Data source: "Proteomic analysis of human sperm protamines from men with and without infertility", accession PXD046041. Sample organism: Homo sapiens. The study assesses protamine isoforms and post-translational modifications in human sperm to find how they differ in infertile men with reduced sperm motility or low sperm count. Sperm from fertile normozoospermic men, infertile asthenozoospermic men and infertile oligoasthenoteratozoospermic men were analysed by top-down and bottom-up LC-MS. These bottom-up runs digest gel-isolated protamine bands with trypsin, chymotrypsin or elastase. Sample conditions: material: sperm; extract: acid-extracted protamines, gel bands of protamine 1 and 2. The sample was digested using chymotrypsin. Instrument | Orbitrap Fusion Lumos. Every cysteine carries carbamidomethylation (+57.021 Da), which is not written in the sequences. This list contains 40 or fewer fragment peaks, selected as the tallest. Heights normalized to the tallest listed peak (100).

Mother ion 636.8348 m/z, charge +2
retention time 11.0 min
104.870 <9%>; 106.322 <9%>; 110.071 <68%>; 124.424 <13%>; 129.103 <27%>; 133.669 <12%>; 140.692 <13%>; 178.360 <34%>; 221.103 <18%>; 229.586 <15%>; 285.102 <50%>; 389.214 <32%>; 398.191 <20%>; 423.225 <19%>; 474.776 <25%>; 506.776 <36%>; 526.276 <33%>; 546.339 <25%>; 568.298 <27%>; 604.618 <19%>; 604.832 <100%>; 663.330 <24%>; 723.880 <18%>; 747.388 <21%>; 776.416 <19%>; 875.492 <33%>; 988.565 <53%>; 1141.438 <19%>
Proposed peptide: HM(ox)IVIHHKGGQ, 0.90; or H(ox)MIVIHHKGGQ, 0.10
The doubt is over which residue is modified.
PTMs: oxidation on M2
Formula: C55H89N19O14S
Calculated mass: 1271.6557 Da
Error: -0.5 ppm
Matched intensity: 71%
Backbone bonds with an ion: 8 of 10
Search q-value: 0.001
Protein's organism: Homo sapiens
Measured neutral mass: 1271.655 Da
Termini: one end was not made by the enzyme
Order taken from the database: G9-Q11
Marked peaks (top candidate): 389.214 y_4 | 526.276 y_5 | 663.330 y_6 | 776.416 y_7 | 875.492 y_8 | 988.565 y_9 | 568.298 y_10(2+) | 285.102 b_2 | 398.191 b_3 | 747.388 b_6 | 506.776 b_8(2+) | 221.103 b_2-64 | 546.339 b_5-64 | 604.832 prec-64(2+) | 110.071 immonium H